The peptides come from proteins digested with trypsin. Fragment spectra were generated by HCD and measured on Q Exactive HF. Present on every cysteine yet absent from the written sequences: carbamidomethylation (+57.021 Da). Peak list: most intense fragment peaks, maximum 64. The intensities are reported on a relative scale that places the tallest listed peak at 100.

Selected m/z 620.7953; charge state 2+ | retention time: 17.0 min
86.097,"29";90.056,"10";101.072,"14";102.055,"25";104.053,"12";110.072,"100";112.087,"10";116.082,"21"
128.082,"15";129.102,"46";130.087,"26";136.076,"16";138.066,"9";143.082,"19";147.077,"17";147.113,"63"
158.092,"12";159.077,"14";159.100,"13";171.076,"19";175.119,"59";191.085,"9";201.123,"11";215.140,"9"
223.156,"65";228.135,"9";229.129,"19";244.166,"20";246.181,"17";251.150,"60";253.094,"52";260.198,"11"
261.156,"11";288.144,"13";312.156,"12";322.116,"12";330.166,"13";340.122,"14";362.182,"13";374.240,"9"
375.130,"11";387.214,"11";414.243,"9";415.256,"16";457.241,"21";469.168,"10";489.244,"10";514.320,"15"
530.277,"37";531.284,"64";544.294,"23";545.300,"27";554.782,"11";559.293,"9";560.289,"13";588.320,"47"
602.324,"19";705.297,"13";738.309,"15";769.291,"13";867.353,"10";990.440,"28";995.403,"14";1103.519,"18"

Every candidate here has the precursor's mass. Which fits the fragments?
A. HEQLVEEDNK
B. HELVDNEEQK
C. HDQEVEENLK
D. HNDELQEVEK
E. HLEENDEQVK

Answer: E, HLEENDEQVK. Matches (b and y ions) = 3 for A, 2 for B, 7 for C, 2 for D and 9 for E.

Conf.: 0.99
Matched peaks: immonium L/I at 86.097, immonium Q at 101.072, immonium E at 102.055, immonium H at 110.072, y1-H2O at 129.102, y1-NH3 at 130.087, y1 at 147.113, a2 at 223.156, y2 at 246.181, b2 at 251.150, b3-H2O at 362.182, y3 at 374.240, b6 at 738.309, b7 at 867.353, y8 at 990.440, b8 at 995.403, y9 at 1103.519